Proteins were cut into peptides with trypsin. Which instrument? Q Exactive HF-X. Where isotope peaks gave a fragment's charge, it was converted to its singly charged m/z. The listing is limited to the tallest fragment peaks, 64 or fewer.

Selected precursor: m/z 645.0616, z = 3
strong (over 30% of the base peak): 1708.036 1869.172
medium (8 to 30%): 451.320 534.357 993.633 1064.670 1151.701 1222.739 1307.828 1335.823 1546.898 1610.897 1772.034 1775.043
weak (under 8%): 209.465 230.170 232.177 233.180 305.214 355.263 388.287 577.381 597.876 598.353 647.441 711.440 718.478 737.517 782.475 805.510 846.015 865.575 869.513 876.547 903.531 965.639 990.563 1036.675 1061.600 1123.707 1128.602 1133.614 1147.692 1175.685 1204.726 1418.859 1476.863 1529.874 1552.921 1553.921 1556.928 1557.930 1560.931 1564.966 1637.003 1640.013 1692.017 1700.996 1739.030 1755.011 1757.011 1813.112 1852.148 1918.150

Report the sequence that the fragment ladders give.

From precursor m/z 645.0616 and charge 3+, the neutral mass comes to 1932.163 Da.

y-ion ladder, read starting at the C-terminus, from H2O plus a proton (19.018):
y1 451.320: +432.302 = K(+304.21)
y2 598.353: +147.033 = M(+15.99)
y3 711.440: +113.087 = L/I
y4 782.475: +71.035 = A
y5 869.513: +87.038 = S
MH+ - last y ion: 1063.66 = an unassigned stretch

Series: b; read from: N-terminus; start: a proton (1.007):
b1 737.517: +736.510 = K(+304.21) with the terminal +304.21
b2 865.575: +128.058 = Q
b3 993.633: +128.058 = Q
b4 1064.670: +71.037 = A
b5 1151.701: +87.031 = S
b6 1222.739: +71.038 = A
b7 1335.823: +113.084 = L/I
What remains between the final b ion and the whole peptide (MH+, less water)? 579.34 = a mass that would fit K(+304.21) + M(+15.99)

We match the spectrum to [TMTpro]-K[TMTpro]QQASAIM[Oxidation]K[TMTpro], calculated mass 1932.165 Da. The masses do not tell L from I, so that choice is not read from the ladders.

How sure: confident
Marked peaks: 305.214 is whole tag, 451.320 is y1, 534.357 is y2-CH4SO, 598.353 is y2, 647.441 is y3-CH4SO, 711.440 is y3, 718.478 is y4-CH4SO, 737.517 is b1, 782.475 is y4, 805.510 is y5-CH4SO, 865.575 is b2, 869.513 is y5, 876.547 is y6-CH4SO, 965.639 is a3, 993.633 is b3, 1036.675 is a4, 1064.670 is b4, 1123.707 is a5, 1151.701 is b5, 1204.726 is b6-H2O, 1222.739 is b6, 1307.828 is a7, 1335.823 is b7, 1418.859 is b8-CH4SO